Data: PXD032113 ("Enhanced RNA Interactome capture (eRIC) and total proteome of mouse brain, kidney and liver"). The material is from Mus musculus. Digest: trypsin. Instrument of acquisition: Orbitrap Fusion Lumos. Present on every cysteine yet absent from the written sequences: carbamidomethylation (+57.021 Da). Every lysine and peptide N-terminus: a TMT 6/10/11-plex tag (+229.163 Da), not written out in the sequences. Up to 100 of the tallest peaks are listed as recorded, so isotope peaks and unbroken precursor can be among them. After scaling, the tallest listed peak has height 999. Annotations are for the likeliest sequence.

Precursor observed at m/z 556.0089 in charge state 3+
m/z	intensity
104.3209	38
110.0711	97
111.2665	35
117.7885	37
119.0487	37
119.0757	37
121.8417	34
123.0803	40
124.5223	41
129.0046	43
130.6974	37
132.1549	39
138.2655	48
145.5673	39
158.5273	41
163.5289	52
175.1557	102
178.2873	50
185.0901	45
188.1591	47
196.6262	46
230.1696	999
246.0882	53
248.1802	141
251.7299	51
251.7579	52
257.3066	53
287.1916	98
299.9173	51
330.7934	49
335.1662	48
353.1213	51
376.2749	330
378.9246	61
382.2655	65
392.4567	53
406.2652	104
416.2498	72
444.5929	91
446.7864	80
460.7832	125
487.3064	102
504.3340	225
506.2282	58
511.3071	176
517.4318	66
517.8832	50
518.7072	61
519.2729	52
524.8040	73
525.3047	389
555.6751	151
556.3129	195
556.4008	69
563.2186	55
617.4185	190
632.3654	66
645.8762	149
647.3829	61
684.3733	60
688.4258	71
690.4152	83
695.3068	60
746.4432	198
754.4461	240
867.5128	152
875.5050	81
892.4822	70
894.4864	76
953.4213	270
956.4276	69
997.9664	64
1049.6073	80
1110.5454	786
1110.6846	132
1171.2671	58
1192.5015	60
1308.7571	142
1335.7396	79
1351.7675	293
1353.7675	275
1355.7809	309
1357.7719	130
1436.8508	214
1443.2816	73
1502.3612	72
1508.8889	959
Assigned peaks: y1 +K = 376.2749; y2 +Q = 504.3340; y3 +I = 617.4185; y5 +EE = 875.5050; y7++ +FK = 690.4152; b1 +G = 287.1916; b4++ +FKE = 460.7832; b5 +E = 1049.6073; b5++ = 525.3047; b7++ +IQ = 645.8762; y2-NH3 = 487.3064; b2-H2O = 416.2498; a2 = 406.2652; tag ion = 230.1696
First choice: GFKEEIQK
Assignment confidence: very high, 99%
Monoisotopic mass: 1665.0070 Da; Mass error: -1.3 ppm; Intensity explained: 28%; Bond coverage: 6 of 7; Source protein: Bcl-2-associated transcription factor 1 (Bclaf1, Q8K019); Order taken from the database: F2-K3